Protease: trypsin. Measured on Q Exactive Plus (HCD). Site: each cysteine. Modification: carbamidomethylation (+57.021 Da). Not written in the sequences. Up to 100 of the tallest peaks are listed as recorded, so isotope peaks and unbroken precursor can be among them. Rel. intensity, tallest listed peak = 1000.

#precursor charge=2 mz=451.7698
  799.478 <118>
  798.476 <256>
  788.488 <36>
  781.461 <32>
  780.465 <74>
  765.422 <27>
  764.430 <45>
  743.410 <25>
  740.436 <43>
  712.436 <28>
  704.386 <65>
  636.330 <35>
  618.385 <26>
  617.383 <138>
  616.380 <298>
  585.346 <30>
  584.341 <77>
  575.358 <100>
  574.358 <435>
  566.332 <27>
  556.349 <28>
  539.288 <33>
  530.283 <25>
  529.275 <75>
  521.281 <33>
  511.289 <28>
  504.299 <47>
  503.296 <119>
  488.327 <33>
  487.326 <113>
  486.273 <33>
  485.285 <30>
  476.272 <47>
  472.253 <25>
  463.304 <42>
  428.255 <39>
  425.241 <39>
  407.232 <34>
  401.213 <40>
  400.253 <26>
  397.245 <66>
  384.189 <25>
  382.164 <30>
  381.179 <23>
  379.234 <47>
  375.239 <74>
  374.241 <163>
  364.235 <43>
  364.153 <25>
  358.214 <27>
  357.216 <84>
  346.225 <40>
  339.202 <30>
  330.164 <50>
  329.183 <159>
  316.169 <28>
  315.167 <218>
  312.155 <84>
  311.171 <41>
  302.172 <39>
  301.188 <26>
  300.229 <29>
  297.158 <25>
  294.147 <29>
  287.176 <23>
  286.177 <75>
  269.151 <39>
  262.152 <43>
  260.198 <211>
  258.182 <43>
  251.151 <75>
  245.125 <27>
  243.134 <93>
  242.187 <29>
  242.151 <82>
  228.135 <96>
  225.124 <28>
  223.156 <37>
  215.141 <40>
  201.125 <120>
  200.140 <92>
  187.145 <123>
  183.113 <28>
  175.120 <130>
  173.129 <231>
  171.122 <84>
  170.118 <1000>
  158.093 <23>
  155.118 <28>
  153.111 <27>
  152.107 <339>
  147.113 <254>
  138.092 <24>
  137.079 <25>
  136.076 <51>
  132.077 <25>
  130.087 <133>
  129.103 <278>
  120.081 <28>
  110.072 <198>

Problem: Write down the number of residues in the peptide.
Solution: It contains 7 residues.

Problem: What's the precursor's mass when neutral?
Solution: M = (m/z − 1.00728) × 2 = 901.525 Da.

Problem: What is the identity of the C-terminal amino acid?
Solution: Lysine (K)

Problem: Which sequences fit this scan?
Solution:
- NK(hib)SLNLK, probability 90%

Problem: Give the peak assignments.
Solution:
147.113 → y1+
260.198 → y2+
374.241 → y3+
487.326 → y4+
574.358 → y5+
788.488 → y6+
329.183 → b2+
129.103 → y1-H2O+
130.087 → y1-NH3+
242.187 → y2-H2O+
357.216 → y3-NH3+
556.349 → y5-H2O+
311.171 → b2-H2O+
312.155 → b2-NH3+
511.289 → b4-H2O+
301.188 → a2+
297.158 → int(SLN-H2O)
315.167 → int(SLN)
428.255 → int(SLNL)
316.169 → int(SLN) iso1
488.327 → y4+ iso1
575.358 → y5+ iso1